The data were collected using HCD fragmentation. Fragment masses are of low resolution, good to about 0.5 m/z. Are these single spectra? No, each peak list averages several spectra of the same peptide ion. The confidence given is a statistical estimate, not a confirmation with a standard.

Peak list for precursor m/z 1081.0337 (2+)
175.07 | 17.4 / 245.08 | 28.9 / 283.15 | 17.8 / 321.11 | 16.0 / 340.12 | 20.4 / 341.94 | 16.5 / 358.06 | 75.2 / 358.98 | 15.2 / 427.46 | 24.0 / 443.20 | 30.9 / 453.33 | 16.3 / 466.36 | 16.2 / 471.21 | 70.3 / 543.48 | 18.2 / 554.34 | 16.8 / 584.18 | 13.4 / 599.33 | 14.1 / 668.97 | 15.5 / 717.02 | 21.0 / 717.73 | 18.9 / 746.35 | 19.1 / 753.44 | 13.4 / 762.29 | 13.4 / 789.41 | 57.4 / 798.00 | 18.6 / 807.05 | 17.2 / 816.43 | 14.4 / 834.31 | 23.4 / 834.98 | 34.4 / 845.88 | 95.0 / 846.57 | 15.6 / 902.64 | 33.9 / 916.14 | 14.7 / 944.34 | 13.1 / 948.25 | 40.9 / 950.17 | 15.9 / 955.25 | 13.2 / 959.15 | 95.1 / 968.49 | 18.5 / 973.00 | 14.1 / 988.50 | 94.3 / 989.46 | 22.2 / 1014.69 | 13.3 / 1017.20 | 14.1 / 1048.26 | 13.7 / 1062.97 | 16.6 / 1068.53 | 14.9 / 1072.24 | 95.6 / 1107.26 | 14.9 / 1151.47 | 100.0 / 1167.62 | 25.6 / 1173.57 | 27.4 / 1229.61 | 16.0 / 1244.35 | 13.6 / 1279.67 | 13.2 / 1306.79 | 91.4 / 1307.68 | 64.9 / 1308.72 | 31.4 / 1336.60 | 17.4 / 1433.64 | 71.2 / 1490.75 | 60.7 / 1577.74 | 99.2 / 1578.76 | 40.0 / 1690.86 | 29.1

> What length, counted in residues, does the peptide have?
18 residues in total.

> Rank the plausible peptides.
EDLLISGPGKYPEYNFYR
Chance of being right: 99%
Runners-up: n/a

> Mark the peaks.
175.07 y1; 245.08 b2; 321.11 y2-NH3; 340.12 b3-H2O; 358.06 b3; 358.98 b3 isotope; 443.20 a4; 453.33 b4-H2O; 471.21 b4; 584.18 b5; 599.33 y4; 668.97 y10²⁺; 746.35 y12²⁺; 762.29 y5; 789.41 y13²⁺; 845.88 y14²⁺; 902.64 y15²⁺; 950.17 y16-H2O²⁺; 959.15 y16²⁺; 988.50 y7; 989.46 y7 isotope; 1072.24 precursor-H2O²⁺; 1151.47 y8; 1173.57 b11; 1279.67 y9; 1336.60 y10; 1433.64 y11; 1490.75 y12; 1577.74 y13; 1578.76 y13 isotope; 1690.86 y14

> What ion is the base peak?
m/z 1151.47, ion y8, the last 8 residues (YPEYNFYR), charge 1+.

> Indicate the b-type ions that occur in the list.
b2, b3, b4, b5 and b11.

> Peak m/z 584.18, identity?
The peak at m/z 584.18 is b5: the first 5 residues (EDLLI), charge 1+.